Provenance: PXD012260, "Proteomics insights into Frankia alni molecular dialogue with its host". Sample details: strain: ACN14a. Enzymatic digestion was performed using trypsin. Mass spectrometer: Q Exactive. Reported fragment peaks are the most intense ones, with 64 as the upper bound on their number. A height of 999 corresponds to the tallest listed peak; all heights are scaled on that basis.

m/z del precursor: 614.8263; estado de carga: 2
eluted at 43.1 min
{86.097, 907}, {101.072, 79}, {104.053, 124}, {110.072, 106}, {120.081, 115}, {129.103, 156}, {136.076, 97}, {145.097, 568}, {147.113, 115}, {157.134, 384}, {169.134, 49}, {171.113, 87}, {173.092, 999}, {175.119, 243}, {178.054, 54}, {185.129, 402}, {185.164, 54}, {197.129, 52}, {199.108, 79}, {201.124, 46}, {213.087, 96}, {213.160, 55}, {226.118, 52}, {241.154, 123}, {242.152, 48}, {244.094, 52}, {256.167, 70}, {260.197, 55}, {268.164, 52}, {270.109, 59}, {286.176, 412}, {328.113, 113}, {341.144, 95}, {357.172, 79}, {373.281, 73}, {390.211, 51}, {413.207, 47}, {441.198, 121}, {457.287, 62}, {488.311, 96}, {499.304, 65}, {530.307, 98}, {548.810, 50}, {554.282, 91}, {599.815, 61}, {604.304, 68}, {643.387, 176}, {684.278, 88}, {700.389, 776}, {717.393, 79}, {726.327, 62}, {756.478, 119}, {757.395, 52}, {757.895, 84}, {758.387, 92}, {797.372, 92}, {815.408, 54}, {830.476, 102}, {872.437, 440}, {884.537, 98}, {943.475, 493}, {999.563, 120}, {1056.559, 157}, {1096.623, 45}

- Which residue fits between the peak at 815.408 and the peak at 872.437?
  Spacing 57.029 -> glycine (G), residue mass 57.021.

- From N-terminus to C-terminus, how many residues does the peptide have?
  12 residues.

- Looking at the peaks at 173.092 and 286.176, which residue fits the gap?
  A residue mass of 113.084, that of leucine or isoleucine (L/I), matches the observed gap of 113.084.

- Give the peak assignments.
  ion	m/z
y1	147.113
y2	260.197
y3	373.281
y4	488.311
y6	700.389
y7	815.408
y8	872.437
y9	943.475
y10	1056.559
b2	173.092
b3	286.176
y1-H2O	129.103
b3-H2O	268.164
a2	145.097
int(AL-CO)	157.134
int(AL)	185.129
int(DP)	213.087
int(LAG)	242.152
int(AGD)	244.094
int(ALA)	256.167
int(GDP)	270.109
int(DPD)	328.113
int(AGDP)	341.144
int(PDDL)	441.198
int(PDDLI)	554.282
imm L/I	86.097

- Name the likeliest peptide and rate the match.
  - TALAGDPDDLIK | 0.99

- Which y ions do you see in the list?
  y1, y2, y3, y4, y6, y7, y8, y9 and y10.